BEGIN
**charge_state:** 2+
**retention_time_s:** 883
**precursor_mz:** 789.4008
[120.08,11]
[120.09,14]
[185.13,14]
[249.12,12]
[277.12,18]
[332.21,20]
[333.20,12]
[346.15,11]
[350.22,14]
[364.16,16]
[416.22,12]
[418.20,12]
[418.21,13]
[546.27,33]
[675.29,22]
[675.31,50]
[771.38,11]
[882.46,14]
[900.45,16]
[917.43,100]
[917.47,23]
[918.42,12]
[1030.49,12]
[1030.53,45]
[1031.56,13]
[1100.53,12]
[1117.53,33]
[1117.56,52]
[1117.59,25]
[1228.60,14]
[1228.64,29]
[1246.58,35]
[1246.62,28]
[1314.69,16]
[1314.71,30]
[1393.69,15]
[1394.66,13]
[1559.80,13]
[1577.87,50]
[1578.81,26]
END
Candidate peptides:
  ALFESIELEQNER (confident, 99%)
Modified residues: none
Formula: C68H108N18O25
Precursor error: +8.7 ppm
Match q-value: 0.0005
Precursor neutral mass: 1576.787 Da
Stretches of unproven order: A1-L2, E7-L8, N11-R13
Labelled peaks:
m/z 418.21: y3
m/z 546.27: y4
m/z 675.31: y5
m/z 917.43: y7
m/z 1030.53: y8
m/z 1117.56: y9
m/z 1246.58: y10
m/z 1393.69: y11
m/z 185.13: b2
m/z 771.38: y6-17
m/z 1100.53: y9-17
m/z 1228.60: y10-18

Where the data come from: The sample derives from Strongyloides stercoralis. The sample: material: infective third-stage larvae (iL3); time: 3 days agar plate culture; extract: RapiGest SF in TEAB lysate, tryptic digest. Protein cleavage by trypsin. Measurements were performed with TripleTOF 5600 as the instrument.